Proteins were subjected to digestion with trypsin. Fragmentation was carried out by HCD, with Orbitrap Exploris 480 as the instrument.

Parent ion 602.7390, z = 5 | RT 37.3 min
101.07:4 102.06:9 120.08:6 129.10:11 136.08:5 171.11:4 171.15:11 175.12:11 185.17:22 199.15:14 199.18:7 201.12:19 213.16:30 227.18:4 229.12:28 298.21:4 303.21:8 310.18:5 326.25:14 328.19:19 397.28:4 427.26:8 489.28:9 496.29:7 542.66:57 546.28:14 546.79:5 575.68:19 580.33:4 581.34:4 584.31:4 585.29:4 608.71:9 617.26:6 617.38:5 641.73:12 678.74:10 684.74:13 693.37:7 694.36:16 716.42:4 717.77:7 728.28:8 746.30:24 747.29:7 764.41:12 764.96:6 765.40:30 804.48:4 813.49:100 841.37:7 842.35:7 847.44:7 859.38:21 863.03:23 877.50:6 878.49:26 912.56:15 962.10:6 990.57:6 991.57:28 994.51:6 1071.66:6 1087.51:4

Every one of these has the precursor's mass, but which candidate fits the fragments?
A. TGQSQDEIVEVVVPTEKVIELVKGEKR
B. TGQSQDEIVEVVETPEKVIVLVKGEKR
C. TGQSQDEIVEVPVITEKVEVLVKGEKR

TGQSQDEIVEVVVPTEKVIELVKGEKR (A).

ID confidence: high, 99%
Labelled peaks: 101.07 -> imm Q; 102.06 -> imm E; 171.15 -> int VV-CO; 175.12 -> y1; 185.17 -> int IV-CO; 199.15 -> int VV; 201.12 -> int VE-CO; 213.16 -> int IV; 229.12 -> int VE; 298.21 -> int VVV; 303.21 -> y2; 310.18 -> int VEV-H2O; 328.19 -> int VEV; 427.26 -> int VEVV; 489.28 -> y4; 542.66 -> y14^3; 575.68 -> y15^3; 608.71 -> y16^3; 617.26 -> b6; 617.38 -> y5; 641.73 -> y17^3; 684.74 -> y18^3; 717.77 -> y19^3; 728.28 -> b7-H2O; 746.30 -> b7; 764.96 -> y13^2; 804.48 -> y14-H2O^2; 813.49 -> y14^2; 841.37 -> b8-H2O; 842.35 -> b8-NH3; 859.38 -> b8; 863.03 -> y15^2; 912.56 -> y16^2; 962.10 -> y17^2; 1071.66 -> y9